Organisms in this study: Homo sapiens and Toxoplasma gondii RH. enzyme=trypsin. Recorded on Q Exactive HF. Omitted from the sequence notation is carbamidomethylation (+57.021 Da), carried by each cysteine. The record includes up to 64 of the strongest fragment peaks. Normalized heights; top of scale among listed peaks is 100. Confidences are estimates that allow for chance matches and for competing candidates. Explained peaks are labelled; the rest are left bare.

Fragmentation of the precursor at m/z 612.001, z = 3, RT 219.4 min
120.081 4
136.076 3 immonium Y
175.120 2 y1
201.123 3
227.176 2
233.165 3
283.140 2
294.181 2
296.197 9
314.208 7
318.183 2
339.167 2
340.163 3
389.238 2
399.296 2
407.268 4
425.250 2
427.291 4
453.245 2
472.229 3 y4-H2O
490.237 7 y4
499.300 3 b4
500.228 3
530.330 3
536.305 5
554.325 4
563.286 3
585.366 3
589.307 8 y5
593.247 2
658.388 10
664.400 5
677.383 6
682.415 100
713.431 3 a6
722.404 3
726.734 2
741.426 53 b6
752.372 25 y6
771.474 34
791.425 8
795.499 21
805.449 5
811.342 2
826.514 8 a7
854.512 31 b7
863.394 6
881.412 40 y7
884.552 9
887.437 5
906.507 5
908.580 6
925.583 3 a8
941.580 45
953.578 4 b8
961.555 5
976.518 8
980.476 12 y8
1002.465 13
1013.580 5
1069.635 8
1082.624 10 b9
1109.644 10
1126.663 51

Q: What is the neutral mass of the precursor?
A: 1832.981 Da, the result of (m/z minus 1.00728) times 3.

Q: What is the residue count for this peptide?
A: The peptide is 15 residues long.

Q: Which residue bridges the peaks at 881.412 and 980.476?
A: The distance between the peaks is 99.064, which fits the residue mass of valine (V), 99.068.

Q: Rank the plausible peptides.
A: RQTLLEIVEYVNNSR (high)

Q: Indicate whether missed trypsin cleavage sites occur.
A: Missed cleavage count: 1; located after R1.

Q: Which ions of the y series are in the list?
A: y1, y4, y5, y6, y7 and y8.

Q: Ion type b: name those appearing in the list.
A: b4, b6, b7, b8 and b9.